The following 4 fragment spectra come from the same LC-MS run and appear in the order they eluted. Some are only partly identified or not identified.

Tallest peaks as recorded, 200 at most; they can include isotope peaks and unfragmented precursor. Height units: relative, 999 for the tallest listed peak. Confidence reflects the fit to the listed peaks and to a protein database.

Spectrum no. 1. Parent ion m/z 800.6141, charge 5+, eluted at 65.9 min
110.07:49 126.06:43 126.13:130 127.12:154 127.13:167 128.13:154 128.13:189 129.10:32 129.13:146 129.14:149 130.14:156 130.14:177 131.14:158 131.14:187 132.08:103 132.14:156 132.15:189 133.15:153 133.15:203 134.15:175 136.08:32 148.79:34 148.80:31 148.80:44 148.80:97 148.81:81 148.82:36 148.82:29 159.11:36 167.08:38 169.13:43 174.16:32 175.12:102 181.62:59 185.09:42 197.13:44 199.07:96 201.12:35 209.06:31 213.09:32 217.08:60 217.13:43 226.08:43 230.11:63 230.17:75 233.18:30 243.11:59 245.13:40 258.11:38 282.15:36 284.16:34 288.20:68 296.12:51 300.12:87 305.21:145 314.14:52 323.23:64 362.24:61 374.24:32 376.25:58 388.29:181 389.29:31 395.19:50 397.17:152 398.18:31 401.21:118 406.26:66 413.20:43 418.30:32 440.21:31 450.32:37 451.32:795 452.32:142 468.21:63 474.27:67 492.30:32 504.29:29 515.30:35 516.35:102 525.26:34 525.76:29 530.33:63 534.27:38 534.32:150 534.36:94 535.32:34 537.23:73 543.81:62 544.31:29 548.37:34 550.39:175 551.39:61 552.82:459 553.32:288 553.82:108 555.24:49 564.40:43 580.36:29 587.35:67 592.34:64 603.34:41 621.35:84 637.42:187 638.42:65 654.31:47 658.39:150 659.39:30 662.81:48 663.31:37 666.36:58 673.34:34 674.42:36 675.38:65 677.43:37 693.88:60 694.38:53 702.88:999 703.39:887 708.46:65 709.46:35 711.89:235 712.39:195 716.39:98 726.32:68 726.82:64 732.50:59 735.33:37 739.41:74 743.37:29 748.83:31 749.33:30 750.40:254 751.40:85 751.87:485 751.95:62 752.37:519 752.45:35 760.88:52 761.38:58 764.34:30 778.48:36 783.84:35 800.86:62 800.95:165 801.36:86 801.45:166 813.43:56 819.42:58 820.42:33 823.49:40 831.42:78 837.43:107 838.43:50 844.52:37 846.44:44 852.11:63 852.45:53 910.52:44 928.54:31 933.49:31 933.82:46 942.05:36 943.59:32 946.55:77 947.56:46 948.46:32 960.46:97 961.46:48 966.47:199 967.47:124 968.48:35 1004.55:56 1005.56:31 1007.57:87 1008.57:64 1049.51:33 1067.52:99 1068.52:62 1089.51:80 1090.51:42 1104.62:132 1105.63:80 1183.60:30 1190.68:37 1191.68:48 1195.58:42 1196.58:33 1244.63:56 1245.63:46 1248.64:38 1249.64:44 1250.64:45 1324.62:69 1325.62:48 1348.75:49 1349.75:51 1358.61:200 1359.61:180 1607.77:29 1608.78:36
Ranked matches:
#1 [TMTpro]-TQSESETQESLT[Phospho]PSEVTK[TMTpro]PFPPSDASVK[TMTpro]: 50%
#2 [TMTpro]-TQSESETQESLTPS[Phospho]EVTK[TMTpro]PFPPSDASVK[TMTpro]: 20%
#3 [TMTpro]-TQSESETQES[Phospho]LTPSEVTK[TMTpro]PFPPSDASVK[TMTpro]: 20%
#4 [TMTpro]-TQSESETQESLTPSEVT[Phospho]K[TMTpro]PFPPSDASVK[TMTpro]: 5%
Fragment assignments for the first candidate: 451.32 y1, 552.82 y8²⁺, 553.32 y8²⁺+i, 750.40 b4, 133.15 reporter, 966.47 b6, 128.13 reporter, 132.15 reporter, 131.14 reporter, 637.42 y3, 130.14 reporter, 134.15 reporter, 550.39 y2, 127.13 reporter, 131.14 reporter, 132.14 reporter, 130.14 reporter, 128.13 reporter, 127.12 reporter, 133.15 reporter, 397.17 int(PPSD), 534.32 b2, 129.14 reporter, 129.13 reporter, 305.21 cleaved tag, 452.32 y1+i, 1104.62 y8, 126.13 reporter, 967.47 b6+i, 553.82 y8²⁺+2i, 837.43 b5, 1067.52 b7, 300.12 int(PSD), 1007.57 y7, 751.40 b4+i, 621.35 b3, 1105.63 y8+i, 946.55 int(PSEVTK[TMTpro]), 1324.62 b9, 406.26 b1, 638.42 y3+i, 708.46 y4, 1008.57 y7+i, 468.21 int(PPSDA), 1068.52 b7+i, 543.81 y8-H2O²⁺, 551.39 y2+i, 666.36 y10-NH3²⁺, 819.42 b5-H2O, 314.14 int(PSE), 296.12 int(PSE-H2O), 1349.75 y10+i, 838.43 b5+i, 555.24 int(PPSDAS), 1348.75 y10, 1325.62 b9+i, 947.56 int(PSEVTK[TMTpro])+i, 910.52 y6, 413.20 int(PSEV), 1195.58 b8, 603.34 b3-H2O, 823.49 y5, 677.43 int(K[TMTpro]PF), 778.48 int(TK[TMTpro]PF), 282.15 int(PPS), 1608.78 b12-H3PO4+i, 709.46 y4+i, 968.48 b6+2i, 535.32 b2+i, 1049.51 b7-H2O, 820.42 b5-H2O+i, 1196.58 b8+i, 948.46 b6-H2O, 398.18 int(PPSD)+i, 504.29 y7²⁺, 1607.77 b12-H3PO4, 544.31 y8-H2O²⁺+i

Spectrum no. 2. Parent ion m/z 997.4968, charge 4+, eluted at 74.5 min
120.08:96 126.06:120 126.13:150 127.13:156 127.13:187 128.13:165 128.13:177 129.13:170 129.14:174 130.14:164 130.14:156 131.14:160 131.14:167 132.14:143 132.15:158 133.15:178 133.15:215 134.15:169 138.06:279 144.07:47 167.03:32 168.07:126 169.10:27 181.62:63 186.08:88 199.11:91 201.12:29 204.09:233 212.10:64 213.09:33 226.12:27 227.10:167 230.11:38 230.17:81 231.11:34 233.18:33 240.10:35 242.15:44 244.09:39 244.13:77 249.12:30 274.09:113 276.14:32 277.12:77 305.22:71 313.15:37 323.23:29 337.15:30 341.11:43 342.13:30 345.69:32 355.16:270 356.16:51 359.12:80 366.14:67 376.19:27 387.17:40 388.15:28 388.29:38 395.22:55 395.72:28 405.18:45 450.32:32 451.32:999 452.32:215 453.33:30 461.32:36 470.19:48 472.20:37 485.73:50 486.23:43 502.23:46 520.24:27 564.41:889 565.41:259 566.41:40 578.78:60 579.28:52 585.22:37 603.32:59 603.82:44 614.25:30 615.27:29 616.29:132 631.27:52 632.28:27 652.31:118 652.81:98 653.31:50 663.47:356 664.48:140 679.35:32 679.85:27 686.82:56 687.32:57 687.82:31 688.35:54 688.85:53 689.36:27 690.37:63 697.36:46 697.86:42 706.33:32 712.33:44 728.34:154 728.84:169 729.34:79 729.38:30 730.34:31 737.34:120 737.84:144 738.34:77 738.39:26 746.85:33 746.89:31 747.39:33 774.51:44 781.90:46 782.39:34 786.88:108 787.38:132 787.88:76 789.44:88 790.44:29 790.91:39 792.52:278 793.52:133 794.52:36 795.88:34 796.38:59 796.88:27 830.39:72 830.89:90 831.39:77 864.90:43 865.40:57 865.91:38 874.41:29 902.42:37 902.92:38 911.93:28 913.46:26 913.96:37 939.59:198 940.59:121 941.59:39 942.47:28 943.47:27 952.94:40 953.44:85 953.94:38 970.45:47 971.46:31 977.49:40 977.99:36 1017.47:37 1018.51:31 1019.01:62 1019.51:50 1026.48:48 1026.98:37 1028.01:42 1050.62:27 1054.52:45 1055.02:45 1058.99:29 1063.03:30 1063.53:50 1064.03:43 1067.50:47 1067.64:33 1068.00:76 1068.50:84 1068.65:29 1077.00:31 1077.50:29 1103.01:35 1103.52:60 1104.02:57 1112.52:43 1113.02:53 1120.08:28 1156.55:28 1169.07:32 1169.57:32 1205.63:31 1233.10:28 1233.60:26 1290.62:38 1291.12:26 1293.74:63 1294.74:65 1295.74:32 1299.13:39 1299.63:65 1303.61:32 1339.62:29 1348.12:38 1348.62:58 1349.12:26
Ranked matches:
#1 [TMTpro]-RC[Carbamidomethyl]S[Phospho]VTSVESTVSSGTQTAIQDDPEQFEVIK[TMTpro]: 85%
Molecular formula: C153[13C]14H275N40[15N]4O63PS
Share of listed intensity explained: 73%
Bond coverage: 10 of 29
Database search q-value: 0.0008
Fragment assignments: 451.32 y1, 564.41 y2, 663.47 y3, 792.52 y4, 355.16 int(PEQ), 565.41 y2+i, 452.32 y1+i, 133.15 reporter, 939.59 y5, 127.13 reporter, 133.15 reporter, 128.13 reporter, 129.14 reporter, 129.13 reporter, 134.15 reporter, 131.14 reporter, 227.10 int(PE), 128.13 reporter, 130.14 reporter, 131.14 reporter, 132.15 reporter, 127.13 reporter, 130.14 reporter, 126.13 reporter, 737.84 b10-H2O²⁺+i, 132.14 reporter, 664.48 y3+i, 793.52 y4+i, 787.38 b11-H2O²⁺+i, 940.59 y5+i, 737.34 b10-H2O²⁺, 652.31 b8²⁺, 786.88 b11-H2O²⁺, 652.81 b8²⁺+i, 120.08 imm F, 199.11 int(PE-CO), 830.89 b12-H2O²⁺+i, 789.44 b4-H3PO4, 953.44 b15-NH3²⁺, 1068.50 b17-NH3²⁺+i, 359.12 int(QDD), 277.12 int(FE), 831.39 b12-H2O²⁺+2i, 738.34 b10-H2O²⁺+2i, 787.88 b11-H2O²⁺+2i, 1068.00 b17-NH3²⁺, 830.39 b12-H2O²⁺, 305.22 cleaved tag, 1294.74 y8+i, 212.10 int(TQ-H2O), 690.37 b3-H3PO4, 1293.74 y8, 578.78 b7-H2O²⁺, 1103.52 b18-NH3²⁺, 603.32 b8-H3PO4²⁺, 796.38 b11²⁺+i, 1104.02 b18-NH3²⁺+i, 687.32 b9-H2O²⁺+i, 686.82 b9-H2O²⁺, 395.22 b4-H3PO4²⁺, 631.27 int(PEQFE), 579.28 b7-H2O²⁺+i, 356.16 int(PEQ)+i, 653.31 b8²⁺+2i, 485.73 b5-H2O²⁺, 1063.53 b18-H3PO4²⁺+i, 470.19 int(DPEQ), 970.45 b5-H2O, 1067.50 b17-H2O²⁺, 697.36 b10-H3PO4²⁺, 502.23 int(PEQF), 405.18 int(EQF), 774.51 y4-H2O, 242.15 int(IQ), 603.82 b8-H3PO4²⁺+i, 486.23 b5-H2O²⁺+i, 1064.03 b18-H3PO4²⁺+2i, 697.86 b10-H3PO4²⁺+i, 566.41 y2+2i, 952.94 b15-H2O²⁺, 387.17 int(EQF-H2O), 941.59 y5+2i, 244.09 int(QD), 230.11 int(TQ), 953.94 b15-NH3²⁺+i, 902.92 b14-H2O²⁺+i, 1017.47 b16-NH3²⁺, 902.42 b14-H2O²⁺, 472.20 int(IQDD), 461.32 b1, 794.52 y4+2i, 1103.01 b18-H2O²⁺, 795.88 b11²⁺, 747.39 b11-H3PO4²⁺+i, 213.09 int(DP), 1067.64 y6, 1295.74 y8+2i, 1303.61 b8, 276.14 int(QF), 345.69 b3-H3PO4²⁺, 1205.63 b8-H3PO4, 687.82 b9-H2O²⁺+2i, 730.34 int(PEQFEV), 746.89 b11-H3PO4²⁺, 971.46 b5-H2O+i, 453.33 y1+2i, 1063.03 b18-H3PO4²⁺, 337.15 int(PEQ-H2O), 342.13 int(DPE), 249.12 int(FE-CO), 790.44 b4-H3PO4+i, 1068.65 y6+i, 201.12 int(VT), 1156.55 b7-H2O, 395.72 b4-H3PO4²⁺+i, 632.28 int(PEQFE)+i, 796.88 b11²⁺+2i, 376.19 int(FEV), 1050.62 y6-NH3

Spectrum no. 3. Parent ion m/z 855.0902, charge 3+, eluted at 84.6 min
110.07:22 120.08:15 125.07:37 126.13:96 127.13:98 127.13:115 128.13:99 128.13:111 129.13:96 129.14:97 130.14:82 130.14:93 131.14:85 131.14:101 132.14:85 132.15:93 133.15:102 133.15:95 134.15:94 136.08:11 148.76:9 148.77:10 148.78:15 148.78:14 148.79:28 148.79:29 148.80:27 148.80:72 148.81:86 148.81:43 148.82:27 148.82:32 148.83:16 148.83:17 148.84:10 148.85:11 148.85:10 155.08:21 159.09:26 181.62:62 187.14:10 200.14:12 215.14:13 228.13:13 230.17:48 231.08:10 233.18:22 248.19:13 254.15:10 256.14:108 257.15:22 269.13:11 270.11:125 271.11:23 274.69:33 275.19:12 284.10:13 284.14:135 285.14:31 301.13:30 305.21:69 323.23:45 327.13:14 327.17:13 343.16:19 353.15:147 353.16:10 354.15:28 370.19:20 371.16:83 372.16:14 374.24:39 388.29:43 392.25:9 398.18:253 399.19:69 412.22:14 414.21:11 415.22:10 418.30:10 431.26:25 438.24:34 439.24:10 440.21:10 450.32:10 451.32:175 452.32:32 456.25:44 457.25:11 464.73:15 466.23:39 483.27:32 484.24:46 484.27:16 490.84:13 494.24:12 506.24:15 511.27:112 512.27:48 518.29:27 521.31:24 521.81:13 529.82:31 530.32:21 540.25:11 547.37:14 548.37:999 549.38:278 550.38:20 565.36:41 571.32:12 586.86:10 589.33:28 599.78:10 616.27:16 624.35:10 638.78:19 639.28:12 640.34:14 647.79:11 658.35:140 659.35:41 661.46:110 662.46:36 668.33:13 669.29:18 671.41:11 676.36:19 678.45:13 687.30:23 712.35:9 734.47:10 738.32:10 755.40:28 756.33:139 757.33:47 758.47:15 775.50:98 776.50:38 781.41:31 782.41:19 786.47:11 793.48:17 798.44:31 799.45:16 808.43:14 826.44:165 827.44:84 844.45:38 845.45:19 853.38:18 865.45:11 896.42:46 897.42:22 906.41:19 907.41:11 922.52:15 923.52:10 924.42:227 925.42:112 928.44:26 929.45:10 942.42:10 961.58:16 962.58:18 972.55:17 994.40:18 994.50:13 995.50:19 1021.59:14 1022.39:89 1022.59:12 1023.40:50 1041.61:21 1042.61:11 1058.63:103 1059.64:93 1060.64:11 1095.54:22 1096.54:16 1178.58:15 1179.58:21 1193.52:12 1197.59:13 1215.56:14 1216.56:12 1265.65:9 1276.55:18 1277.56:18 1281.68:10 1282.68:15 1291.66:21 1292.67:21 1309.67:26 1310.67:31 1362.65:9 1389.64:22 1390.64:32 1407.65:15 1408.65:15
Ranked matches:
#1 [TMTpro]-S[Phospho]GSAS[Phospho]PAPGDTLPWNLPK[TMTpro]: 85%
#2 [TMTpro]-SGS[Phospho]AS[Phospho]PAPGDTLPWNLPK[TMTpro]: 15%
Molecular formula: C96[13C]14H175N23[15N]4O38P2
Share of listed intensity explained: 67%
Bond coverage: 9 of 17
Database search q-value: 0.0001
Fragment assignments for the first candidate: 548.37 y2, 549.38 y2+i, 398.18 int(PWN), 924.42 b7-H3PO4, 451.32 y1, 756.33 b5-H3PO4, 284.14 int(PW), 270.11 int(PGD), 127.13 reporter, 925.42 b7-H3PO4+i, 511.27 int(LPWN), 128.13 reporter, 661.46 y3, 256.14 int(PW-CO), 1058.63 y6, 133.15 reporter, 131.14 reporter, 128.13 reporter, 127.13 reporter, 775.50 y4, 129.14 reporter, 126.13 reporter, 129.13 reporter, 133.15 reporter, 134.15 reporter, 1059.64 y6+i, 130.14 reporter, 132.15 reporter, 1022.39 b7, 131.14 reporter, 132.14 reporter, 371.16 int(PGDT), 130.14 reporter, 399.19 int(PWN)+i, 305.21 cleaved tag, 1023.40 b7+i, 512.27 int(LPWN)+i, 757.33 b5-H3PO4+i, 484.24 int(PGDTL), 776.50 y4+i, 662.46 y3+i, 274.69 y2²⁺, 452.32 y1+i, 285.14 int(PW)+i, 529.82 y6²⁺, 798.44 y12-NH3²⁺, 301.13 int(WN), 589.33 b4-H3PO4, 518.29 b3-H3PO4, 159.09 imm W, 431.26 b2-H3PO4, 521.31 y6-NH3²⁺, 271.11 int(PGD)+i, 687.30 b4, 257.15 int(PW-CO)+i, 155.08 int(PG), 1041.61 y6-NH3, 530.32 y6²⁺+i, 550.38 y2+2i, 962.58 y5+i, 669.29 b4-H2O, 853.38 b6-H3PO4, 994.40 a7, 616.27 b3, 961.58 y5, 1408.65 b12-H3PO4+i, 1407.65 b12-H3PO4, 758.47 y4-NH3, 372.16 int(PGDT)+i, 215.14 int(TL), 521.81 y6-NH3²⁺+i, 228.13 int(NL), 200.14 int(NL-CO), 1193.52 b10-H3PO4, 275.19 y2²⁺+i, 1042.61 y6-NH3+i, 1060.64 y6+2i, 414.21 int(WNL), 187.14 int(TL-CO)

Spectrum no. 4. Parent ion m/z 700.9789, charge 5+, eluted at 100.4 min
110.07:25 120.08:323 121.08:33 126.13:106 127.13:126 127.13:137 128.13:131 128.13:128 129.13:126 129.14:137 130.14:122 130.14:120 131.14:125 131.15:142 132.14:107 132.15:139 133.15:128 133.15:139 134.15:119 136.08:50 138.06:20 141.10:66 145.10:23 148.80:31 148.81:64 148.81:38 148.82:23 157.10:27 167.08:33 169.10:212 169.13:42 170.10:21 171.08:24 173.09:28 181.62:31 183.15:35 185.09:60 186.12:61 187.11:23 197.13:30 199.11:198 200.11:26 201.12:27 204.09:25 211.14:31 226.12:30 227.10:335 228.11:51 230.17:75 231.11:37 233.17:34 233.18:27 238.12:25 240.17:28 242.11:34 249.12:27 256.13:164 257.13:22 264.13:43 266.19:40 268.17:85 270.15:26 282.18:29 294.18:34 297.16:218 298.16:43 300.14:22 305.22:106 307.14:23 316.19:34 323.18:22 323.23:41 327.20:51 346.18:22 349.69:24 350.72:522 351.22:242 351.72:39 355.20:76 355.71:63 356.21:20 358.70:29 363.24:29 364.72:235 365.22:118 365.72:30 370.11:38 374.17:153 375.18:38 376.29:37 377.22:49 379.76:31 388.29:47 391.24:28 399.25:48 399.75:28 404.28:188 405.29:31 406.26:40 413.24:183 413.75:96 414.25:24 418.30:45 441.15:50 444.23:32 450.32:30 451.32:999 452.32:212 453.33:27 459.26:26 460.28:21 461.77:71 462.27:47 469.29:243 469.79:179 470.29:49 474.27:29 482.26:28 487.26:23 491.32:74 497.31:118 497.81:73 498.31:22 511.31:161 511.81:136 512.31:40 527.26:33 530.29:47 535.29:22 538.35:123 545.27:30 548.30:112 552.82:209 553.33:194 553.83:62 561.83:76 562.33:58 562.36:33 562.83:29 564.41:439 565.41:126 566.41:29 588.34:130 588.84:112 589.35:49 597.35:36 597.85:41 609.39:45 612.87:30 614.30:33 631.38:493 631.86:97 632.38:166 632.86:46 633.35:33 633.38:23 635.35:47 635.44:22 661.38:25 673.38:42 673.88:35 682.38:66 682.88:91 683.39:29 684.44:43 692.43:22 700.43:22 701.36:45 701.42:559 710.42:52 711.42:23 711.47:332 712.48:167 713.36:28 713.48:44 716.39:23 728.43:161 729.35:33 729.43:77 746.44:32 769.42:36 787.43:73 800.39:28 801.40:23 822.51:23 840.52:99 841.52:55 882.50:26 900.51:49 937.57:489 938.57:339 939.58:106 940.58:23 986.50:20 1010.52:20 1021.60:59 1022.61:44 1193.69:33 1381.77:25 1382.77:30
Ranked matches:
#1 [TMTpro]-VSAS[Phospho]PPPVTASTPAQFTSVSPAVPEFLK[TMTpro]: 90%
Molecular formula: C145[13C]14H253N32[15N]4O49P
Share of listed intensity explained: 53%
Bond coverage: 9 of 27
Fragment assignments: 451.32 y1, 631.38 b4-H3PO4, 937.57 y5, 564.41 y2, 938.57 y5+i, 711.47 y3, 120.08 imm F, 469.29 y5²⁺, 297.16 int(PAQ), 452.32 y1+i, 404.28 b1, 469.79 y5²⁺+i, 712.48 y3+i, 632.38 b4-H3PO4+i, 256.13 int(SPA), 728.43 b5-H3PO4, 374.17 int(PEF), 131.15 reporter, 132.15 reporter, 133.15 reporter, 127.13 reporter, 129.14 reporter, 128.13 reporter, 133.15 reporter, 128.13 reporter, 127.13 reporter, 129.13 reporter, 565.41 y2+i, 131.14 reporter, 130.14 reporter, 130.14 reporter, 134.15 reporter, 365.22 int(PAVP), 132.14 reporter, 126.13 reporter, 305.22 cleaved tag, 939.58 y5+2i, 840.52 y4, 268.17 int(PAV), 729.43 b5-H3PO4+i, 355.20 int(VSPA), 491.32 b2, 1021.60 b8-H3PO4, 841.52 y4+i, 470.29 y5²⁺+2i, 713.48 y3+2i, 1022.61 b8-H3PO4+i, 298.16 int(PAQ)+i, 375.18 int(PEF)+i, 376.29 a1, 294.18 int(PPV), 121.08 imm F+i, 562.36 b3, 729.35 b4, 1193.69 b10-H3PO4, 444.23 int(PAQF), 405.29 b1+i, 545.27 int(PAQFT), 1382.77 b12-H3PO4+i, 566.41 y2+2i, 391.24 int(PPPV), 453.33 y1+2i, 270.15 int(TPA), 238.12 int(SPA-H2O), 1381.77 b12-H3PO4, 940.58 y5+3i, 487.26 int(PEFL), 633.38 b4-H3PO4+2i, 822.51 y4-H2O, 257.13 int(SPA)+i, 460.28 y5-H2O²⁺

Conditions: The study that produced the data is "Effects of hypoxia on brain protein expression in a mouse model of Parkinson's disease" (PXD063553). Biological source: Mus musculus. The sample: strain: C57BL/6J; material: substantia nigra; extract: phosphopeptide enrichment (Fe-NTA); method: TMTpro multiplex, Orbitrap LC-MS/MS; mixed conditions: alpha-synuclein monomer or preformed fibril injection, normoxia (21% oxygen) or hypoxia (11% oxygen). Protease used: trypsin. Fragmented by HCD.